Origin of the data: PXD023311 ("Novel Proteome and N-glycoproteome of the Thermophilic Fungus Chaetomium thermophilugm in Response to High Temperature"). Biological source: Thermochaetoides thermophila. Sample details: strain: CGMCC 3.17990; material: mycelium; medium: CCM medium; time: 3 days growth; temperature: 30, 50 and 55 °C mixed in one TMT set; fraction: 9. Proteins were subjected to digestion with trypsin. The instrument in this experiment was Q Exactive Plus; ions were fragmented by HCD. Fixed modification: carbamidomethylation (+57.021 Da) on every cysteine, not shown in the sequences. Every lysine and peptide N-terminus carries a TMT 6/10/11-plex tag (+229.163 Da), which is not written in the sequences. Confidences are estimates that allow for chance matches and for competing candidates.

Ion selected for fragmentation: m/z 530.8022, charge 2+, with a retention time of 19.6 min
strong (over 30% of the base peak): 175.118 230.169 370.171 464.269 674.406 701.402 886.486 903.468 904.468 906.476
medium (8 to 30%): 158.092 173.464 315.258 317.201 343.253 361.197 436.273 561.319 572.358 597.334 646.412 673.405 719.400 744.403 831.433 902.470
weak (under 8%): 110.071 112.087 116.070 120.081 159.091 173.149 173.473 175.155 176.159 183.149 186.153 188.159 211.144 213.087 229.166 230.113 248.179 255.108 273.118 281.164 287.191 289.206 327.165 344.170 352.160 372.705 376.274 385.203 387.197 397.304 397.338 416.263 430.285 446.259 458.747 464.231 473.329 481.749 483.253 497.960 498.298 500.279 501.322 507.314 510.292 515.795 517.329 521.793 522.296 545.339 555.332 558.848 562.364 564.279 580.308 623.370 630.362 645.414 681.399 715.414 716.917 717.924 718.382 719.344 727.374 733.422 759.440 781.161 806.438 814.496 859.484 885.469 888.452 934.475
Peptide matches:
#1 SFPLPDR	95%
Modifications: only the fixed ones
Molecular formula: C46[13C]4H78N11[15N]O13
Calculated monoisotopic mass: 1059.5916 Da
Precursor mass error: -1.6 ppm
Bond coverage: 5 of 6
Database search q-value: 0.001
Source protein: Vacuolar protein sorting-associated protein 74 (CTHT_0017380, G0S2I8)
Order not shown by the fragments: P5-D6
Ion assignments:
| m/z | ion |
|---|---|
| 175.118 | y(1) |
| 464.269 | b(2) |
| 674.406 | b(4) |
| 230.169 | whole tag |
| 886.486 | b(6) |
| 370.171 | y(3)-17 |
| 597.334 | y(5) |
| 317.201 | b(1) |
| 646.412 | a(4) |
| 436.273 | a(2) |
| 744.403 | y(6) |
| 561.319 | b(3) |
| 158.092 | y(1)-17 |
| 387.197 | y(3) |
| 213.087 | internal PD |
| 112.087 | Imm-R-17 |
| 522.296 | precursor-18^2 M+1 |
| 521.793 | precursor-18^2 |
| 289.206 | a(1) |
| 273.118 | y(2)-17 |
| 580.308 | y(5)-17 |
| 446.259 | b(2)-18 |
| 211.144 | internal PL |
| 120.081 | Imm-F |
| 183.149 | internal PL-28 |
| 500.279 | y(4) |
| 727.374 | y(6)-17 |
| 483.253 | y(4)-17 |
| 372.705 | y(6)^2 |